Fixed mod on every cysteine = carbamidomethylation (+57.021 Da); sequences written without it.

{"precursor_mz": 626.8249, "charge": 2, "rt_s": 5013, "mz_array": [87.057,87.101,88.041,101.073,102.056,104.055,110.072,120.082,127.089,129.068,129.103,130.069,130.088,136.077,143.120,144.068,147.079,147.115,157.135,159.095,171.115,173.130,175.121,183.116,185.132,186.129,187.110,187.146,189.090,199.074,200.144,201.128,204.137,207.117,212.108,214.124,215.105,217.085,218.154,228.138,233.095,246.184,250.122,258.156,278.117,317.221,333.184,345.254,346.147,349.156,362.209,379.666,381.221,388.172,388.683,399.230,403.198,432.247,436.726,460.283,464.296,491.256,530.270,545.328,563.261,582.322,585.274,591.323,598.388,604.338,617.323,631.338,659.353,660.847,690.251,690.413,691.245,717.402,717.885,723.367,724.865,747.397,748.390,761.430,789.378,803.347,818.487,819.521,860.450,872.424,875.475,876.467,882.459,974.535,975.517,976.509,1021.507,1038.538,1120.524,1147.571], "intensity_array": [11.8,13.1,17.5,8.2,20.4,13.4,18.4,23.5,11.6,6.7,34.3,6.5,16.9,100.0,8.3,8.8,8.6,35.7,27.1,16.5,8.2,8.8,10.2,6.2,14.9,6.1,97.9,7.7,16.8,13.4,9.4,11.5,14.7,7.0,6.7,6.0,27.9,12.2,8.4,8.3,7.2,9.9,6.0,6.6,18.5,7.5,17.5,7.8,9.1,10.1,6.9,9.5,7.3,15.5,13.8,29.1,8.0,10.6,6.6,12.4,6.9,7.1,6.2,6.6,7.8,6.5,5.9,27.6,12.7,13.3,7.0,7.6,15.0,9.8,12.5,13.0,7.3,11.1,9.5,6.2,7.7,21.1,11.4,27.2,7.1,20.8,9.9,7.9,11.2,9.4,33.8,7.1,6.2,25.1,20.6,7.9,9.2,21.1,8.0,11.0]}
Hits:
- DVYNAVMDVVK (high)
PTMs: none | Calculated mass: 1251.6169 Da | Intensity explained: 38% | Backbone bonds with an ion: 8 of 10 | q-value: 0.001 | Organism: Homo sapiens | Peptide ends: one end was not made by the enzyme | Order taken from the database: D1-V2, A5-V6
Fragment ions: 147.115: y1; 246.184: y2; 345.254: y3; 460.283: y4; 591.323: y5; 761.430: y7; 381.221: y7^2+; 875.475: y8; 1038.538: y9; 215.105: b2; 129.103: y1-H2O; 130.088: y1-NH3; 1021.507: y9-NH3; 88.041: a1; 187.110: a2; 346.147: VMD internal; 349.156: YNA internal; 87.057: N immonium; 104.055: M immonium; 136.077: Y immonium

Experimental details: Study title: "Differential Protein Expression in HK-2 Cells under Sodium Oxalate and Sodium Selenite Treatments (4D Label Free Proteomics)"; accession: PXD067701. Sampled organism(s): Homo sapiens. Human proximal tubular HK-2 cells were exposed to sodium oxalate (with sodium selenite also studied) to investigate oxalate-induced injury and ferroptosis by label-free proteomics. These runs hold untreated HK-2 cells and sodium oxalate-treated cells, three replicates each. The sample: strain: HK-2; material: cells; treatment: sodium oxalate. Proteolytic enzyme: trypsin. Spectra from Q Exactive, fragmentation method HCD.